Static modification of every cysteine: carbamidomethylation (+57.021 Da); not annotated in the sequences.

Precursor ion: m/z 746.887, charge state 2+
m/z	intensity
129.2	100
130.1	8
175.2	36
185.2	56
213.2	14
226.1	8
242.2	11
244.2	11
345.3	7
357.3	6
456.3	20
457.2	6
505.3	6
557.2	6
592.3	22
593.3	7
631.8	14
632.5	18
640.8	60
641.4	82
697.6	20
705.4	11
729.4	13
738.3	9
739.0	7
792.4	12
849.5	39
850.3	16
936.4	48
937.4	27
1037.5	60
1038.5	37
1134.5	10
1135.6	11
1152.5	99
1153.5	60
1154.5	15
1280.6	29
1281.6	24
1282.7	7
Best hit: VIKDTSGSISNTDR
Certainty: 99%
Also possible: nothing close
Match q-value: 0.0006; Order not shown by the fragments: N11-D13
Explained peaks:
175.2  y1
185.2  a2
213.2  b2
456.3  b4
457.2  b4 isotope
505.3  y4
557.2  b5
592.3  y5
593.3  y5 isotope
631.8  y12-H2O++
640.8  y12++
697.6  y13++
705.4  y6
792.4  y7
849.5  y8
850.3  y8 isotope
936.4  y9
937.4  y9 isotope
1037.5  y10
1038.5  y10 isotope
1134.5  y11-H2O
1135.6  y11-NH3
1152.5  y11
1153.5  y11 isotope
1280.6  y12
1281.6  y12 isotope

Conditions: This sample is of Sus scrofa domesticus origin. Experimental condition: strain: Duroc; material: seminal plasma extracellular vesicles; method: nano-LC C18, Orbitrap Fusion Lumos, positive mode, data-dependent acquisition. The enzyme used for digestion was trypsin. Peptides were fragmented with HCD. Low-resolution MS/MS; allow 0.5 m/z on fragment masses.